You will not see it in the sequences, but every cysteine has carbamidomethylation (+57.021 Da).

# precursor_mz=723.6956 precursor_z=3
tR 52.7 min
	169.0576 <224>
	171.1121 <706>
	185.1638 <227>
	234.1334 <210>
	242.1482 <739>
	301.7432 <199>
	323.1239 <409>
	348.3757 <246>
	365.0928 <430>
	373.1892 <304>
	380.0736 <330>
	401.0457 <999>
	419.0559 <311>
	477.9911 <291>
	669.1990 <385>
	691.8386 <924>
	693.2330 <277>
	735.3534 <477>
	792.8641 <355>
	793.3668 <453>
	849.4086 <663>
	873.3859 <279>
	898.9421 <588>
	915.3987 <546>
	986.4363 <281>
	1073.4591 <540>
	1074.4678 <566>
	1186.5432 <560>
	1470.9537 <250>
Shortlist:
1) VAAMVLDSPVLSAHDLDEMR [0.99]
PTMs: none | Elemental formula: C92H153N25O31S2 | Intensity explained: 60% | Cleavages seen: 11 of 19 | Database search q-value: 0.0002 | Neutral mass: 2168.065 Da | Order not shown by the fragments: V1-A2, P9-V10, H14-R20
Annotation:
	169.0576 <224> unassigned
	171.1121 <706> b_2
	185.1638 <227> unassigned
	234.1334 <210> unassigned
	242.1482 <739> b_3
	301.7432 <199> unassigned
	323.1239 <409> unassigned
	348.3757 <246> unassigned
	365.0928 <430> unassigned
	373.1892 <304> b_4
	380.0736 <330> unassigned
	401.0457 <999> unassigned
	419.0559 <311> unassigned
	477.9911 <291> unassigned
	669.1990 <385> unassigned
	691.8386 <924> y_12²⁺
	693.2330 <277> unassigned
	735.3534 <477> y_13²⁺
	792.8641 <355> y_14²⁺
	793.3668 <453> y_14²⁺ iso1
	849.4086 <663> y_15²⁺
	873.3859 <279> unassigned
	898.9421 <588> y_16²⁺
	915.3987 <546> y_7
	986.4363 <281> y_8
	1073.4591 <540> y_9
	1074.4678 <566> y_9 iso1
	1186.5432 <560> y_10
	1470.9537 <250> unassigned

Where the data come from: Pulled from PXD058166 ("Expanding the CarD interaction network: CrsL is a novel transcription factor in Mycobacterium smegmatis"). The sample under study is from Mycolicibacterium smegmatis. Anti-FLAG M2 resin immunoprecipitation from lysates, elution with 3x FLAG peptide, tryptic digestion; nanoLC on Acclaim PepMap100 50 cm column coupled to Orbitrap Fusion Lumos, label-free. Recorded for this sample: material: cells; genotype: wild type (untagged); time: stationary phase (24 h); medium: Middlebrook 7H9 with 0.2% glycerol and 0.05% Tween 80; extract: anti-FLAG immunoprecipitation eluate. Digestion protease: trypsin. The measurements used Orbitrap Fusion Lumos as the mass spectrometer and HCD for fragmentation.